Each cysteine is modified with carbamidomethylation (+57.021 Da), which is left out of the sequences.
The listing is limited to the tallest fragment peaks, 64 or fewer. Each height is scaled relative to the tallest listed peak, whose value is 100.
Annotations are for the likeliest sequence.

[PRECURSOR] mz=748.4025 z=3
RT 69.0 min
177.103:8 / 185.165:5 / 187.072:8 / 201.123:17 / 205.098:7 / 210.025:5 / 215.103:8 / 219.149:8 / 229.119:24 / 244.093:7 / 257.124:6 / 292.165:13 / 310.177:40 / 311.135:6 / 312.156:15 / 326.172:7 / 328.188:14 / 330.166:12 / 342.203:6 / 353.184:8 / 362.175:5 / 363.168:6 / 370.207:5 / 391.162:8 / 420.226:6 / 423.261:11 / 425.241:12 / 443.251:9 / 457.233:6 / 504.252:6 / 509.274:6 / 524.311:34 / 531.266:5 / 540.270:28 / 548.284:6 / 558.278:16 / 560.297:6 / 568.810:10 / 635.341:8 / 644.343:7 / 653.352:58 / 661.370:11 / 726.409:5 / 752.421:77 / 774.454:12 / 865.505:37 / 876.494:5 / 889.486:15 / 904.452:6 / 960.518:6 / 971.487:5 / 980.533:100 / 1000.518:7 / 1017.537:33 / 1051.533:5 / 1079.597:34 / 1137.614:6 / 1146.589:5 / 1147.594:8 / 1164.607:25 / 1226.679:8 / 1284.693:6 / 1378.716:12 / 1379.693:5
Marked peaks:
y2: 310.177
y3: 423.261
y4: 524.311
y5: 653.352
y6: 752.421
y7: 865.505
y8: 980.533
y9: 1079.597
y10: 1226.679
b2: 292.165
b3: 420.226
b4: 548.284
b5: 661.370
b6: 774.454
b7: 889.486
b8: 960.518
b9: 1017.537
b9++: 509.274
b10: 1164.607
b12: 1378.716
y5-H2O: 635.341
b5-NH3: 644.343
b9-NH3: 1000.518
b10-H2O: 1146.589
internal-GF-CO: 177.103
internal-DA: 187.072
internal-LD-CO: 201.123
internal-GF: 205.098
internal-VD: 215.103
internal-LD: 229.119
internal-DAG: 244.093
internal-QQ: 257.124
internal-VET-H2O: 312.156
internal-VDI: 328.188
internal-VET: 330.166
internal-LLD: 342.203
internal-FVD: 362.175
internal-QQL: 370.207
internal-DAGF: 391.162
internal-IVET: 443.251
internal-DIVE: 457.233
Proposed sequence: YKQQLLDAGFVDIVETIYK
Certainty: near certain
Chemical formula: C105H163N23O31 | Mass error: -1.3 ppm | Intensity explained: 80% | Bonds covered: 16 of 18 | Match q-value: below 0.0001 | Neutral mass: 2242.186 Da

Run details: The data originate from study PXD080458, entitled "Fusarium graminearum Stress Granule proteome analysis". Source species: Fusarium graminearum. Proteins were digested with trypsin. Acquired on Q Exactive.